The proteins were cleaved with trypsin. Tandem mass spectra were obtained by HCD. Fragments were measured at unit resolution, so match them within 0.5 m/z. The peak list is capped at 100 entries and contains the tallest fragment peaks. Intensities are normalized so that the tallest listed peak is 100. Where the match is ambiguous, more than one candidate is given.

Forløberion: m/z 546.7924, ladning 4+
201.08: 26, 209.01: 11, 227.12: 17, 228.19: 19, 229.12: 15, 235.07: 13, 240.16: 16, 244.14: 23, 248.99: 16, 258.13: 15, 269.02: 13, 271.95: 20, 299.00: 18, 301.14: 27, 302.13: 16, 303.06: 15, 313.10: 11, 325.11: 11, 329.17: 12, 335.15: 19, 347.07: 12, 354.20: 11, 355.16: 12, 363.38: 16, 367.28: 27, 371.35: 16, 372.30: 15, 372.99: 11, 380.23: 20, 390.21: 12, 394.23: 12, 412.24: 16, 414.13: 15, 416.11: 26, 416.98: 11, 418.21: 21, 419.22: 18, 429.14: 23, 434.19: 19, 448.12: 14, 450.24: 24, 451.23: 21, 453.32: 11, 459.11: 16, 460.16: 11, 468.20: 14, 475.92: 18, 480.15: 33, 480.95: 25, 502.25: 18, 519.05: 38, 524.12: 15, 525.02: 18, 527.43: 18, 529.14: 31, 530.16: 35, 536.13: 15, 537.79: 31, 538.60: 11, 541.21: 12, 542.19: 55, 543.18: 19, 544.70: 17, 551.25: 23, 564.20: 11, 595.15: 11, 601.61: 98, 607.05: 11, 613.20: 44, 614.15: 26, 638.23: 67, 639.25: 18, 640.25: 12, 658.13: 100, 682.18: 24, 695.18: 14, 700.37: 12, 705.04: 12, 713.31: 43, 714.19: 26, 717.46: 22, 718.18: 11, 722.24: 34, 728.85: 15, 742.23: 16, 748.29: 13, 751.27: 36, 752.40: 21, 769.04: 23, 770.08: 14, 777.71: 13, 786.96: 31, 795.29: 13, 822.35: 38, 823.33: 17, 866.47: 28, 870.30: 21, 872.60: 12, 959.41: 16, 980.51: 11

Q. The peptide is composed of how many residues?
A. The peptide has 19 residues.

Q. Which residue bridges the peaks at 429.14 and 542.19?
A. Difference 113.05, in line with leucine or isoleucine (L/I) (residue mass 113.08).

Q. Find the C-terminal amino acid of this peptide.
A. R = arginine.

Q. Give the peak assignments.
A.
m/z 303.06: y2 +QR
m/z 450.24: y3 +F
m/z 551.25: y4 +T
m/z 638.23: y5 +S
m/z 751.27: y6 +I
m/z 822.35: y7 +A
m/z 959.41: y8 +H
m/z 480.15: y8^2+
m/z 544.70: y9^2+ +E
m/z 601.61: y10^2+ +L
m/z 658.13: y11^2+ +I
m/z 722.24: y12^2+ +Q
m/z 244.14: b2 +KD
m/z 429.14: b4 +QG
m/z 542.19: b5 +L
m/z 742.23: b7 +AE
m/z 870.30: b8 +Q
m/z 717.46: b13^2+
m/z 613.20: b6 or b11^2+
m/z 543.18: b5 isotope
m/z 639.25: y5 isotope
m/z 752.40: y6 isotope
m/z 823.33: y7 isotope

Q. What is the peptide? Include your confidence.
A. KDQGLAEQILEHAISTFQR
Conf.: 0.99
Other contenders: none

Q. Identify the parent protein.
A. UPF0302 protein YpiB (ypiB, P54390), residues 131 to 149.

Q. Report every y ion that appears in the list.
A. y2, y3, y4, y5, y6, y7, y8, y9, y10, y11 and y12.

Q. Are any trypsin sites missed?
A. 1, located after K1.

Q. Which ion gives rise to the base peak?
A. m/z: 658.13 | Ion: y11^2+ | Description: the last 11 residues (ILEHAISTFQR), charge 2+